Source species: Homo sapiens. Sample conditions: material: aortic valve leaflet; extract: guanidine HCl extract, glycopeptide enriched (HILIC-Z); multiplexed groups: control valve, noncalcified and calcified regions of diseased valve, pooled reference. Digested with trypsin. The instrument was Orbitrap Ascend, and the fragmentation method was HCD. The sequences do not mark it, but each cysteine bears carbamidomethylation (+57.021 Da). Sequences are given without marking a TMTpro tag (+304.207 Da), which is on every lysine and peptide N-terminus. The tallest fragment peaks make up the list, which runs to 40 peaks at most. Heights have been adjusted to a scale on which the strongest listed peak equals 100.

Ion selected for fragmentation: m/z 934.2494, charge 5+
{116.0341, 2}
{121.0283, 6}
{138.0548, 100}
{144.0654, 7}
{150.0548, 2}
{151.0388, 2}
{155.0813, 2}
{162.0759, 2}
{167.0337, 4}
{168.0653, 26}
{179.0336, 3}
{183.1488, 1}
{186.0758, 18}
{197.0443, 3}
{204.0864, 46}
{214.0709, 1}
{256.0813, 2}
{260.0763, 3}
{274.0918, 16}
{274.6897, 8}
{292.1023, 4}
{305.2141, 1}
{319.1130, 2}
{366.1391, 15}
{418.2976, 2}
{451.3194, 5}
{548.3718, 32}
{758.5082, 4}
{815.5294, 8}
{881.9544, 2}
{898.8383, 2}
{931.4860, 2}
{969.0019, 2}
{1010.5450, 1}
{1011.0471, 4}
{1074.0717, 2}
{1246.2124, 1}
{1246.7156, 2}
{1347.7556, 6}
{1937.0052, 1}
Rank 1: LHINHNNLTESVGPLPK carrying about 2175 Da of N-glycan of unsettled composition, taking the precursor as the M+1 isotope peak
Probability correct: 90%
Alternative assignments: none close
Labelled peaks: 138.0548: HexNAc fragment, 144.0654: HexNAc fragment, 155.0813: int. GP, 168.0653: HexNAc-2H2O, 186.0758: HexNAc-H2O, 204.0864: HexNAc, 274.6897: y2(2+), 305.2141: cleaved tag, 366.1391: HexHexNAc, 418.2976: b1, 451.3194: y1, 548.3718: y2, 758.5082: y4, 815.5294: y5, 898.8383: Y1(3+), 1246.2124: Y0(2+), 1246.7156: Y0(2+) iso1, 1347.7556: Y1(2+)